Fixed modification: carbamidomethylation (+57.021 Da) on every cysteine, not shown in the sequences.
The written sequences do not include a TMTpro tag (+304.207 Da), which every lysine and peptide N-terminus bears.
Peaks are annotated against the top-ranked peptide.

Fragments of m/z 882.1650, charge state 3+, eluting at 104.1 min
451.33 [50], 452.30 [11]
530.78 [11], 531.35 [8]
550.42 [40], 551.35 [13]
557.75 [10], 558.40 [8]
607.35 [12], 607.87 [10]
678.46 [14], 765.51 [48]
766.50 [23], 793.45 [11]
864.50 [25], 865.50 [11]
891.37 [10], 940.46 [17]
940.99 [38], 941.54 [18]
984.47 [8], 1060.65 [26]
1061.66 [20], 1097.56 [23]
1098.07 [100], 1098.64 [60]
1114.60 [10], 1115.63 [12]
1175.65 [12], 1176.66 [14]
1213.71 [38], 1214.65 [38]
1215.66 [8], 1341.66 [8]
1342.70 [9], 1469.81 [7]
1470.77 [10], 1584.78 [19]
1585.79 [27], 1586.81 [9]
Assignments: 1098.07 is b17++, 451.33 is y1, 765.51 is y4, 550.42 is y2, 940.99 is b14++, 1213.71 is b8, 1060.65 is y7, 864.50 is y5, 766.50 is y4 M+1, 1061.66 is y7 M+1, 1584.78 is b11, 678.46 is y3, 551.35 is y2 M+1, 1175.65 is y8, 607.35 is b8++, 530.78 is y7++, 865.50 is y5 M+1, 452.30 is y1 M+1, 1114.60 is b7, 891.37 is b13++, 984.47 is b15++ or b6-NH3, 1341.66 is b9, 1469.81 is b10
Possible peptides:
1. LSSFFDLVQQDPVVSQVK [firm]
Modified residues: only the fixed ones; Molecular formula: C109[13C]14H196N24[15N]4O35

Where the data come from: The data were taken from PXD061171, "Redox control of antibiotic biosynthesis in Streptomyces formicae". The origin of the sample is Streptomyces formicae. The sample: material: whole-cell biomass; medium: SFM agar; time: 5 days growth. Digestion protease: trypsin. Fragmentation was carried out by CID, with Orbitrap Eclipse as the instrument. The fragment scans are low resolution (about ±0.5 m/z).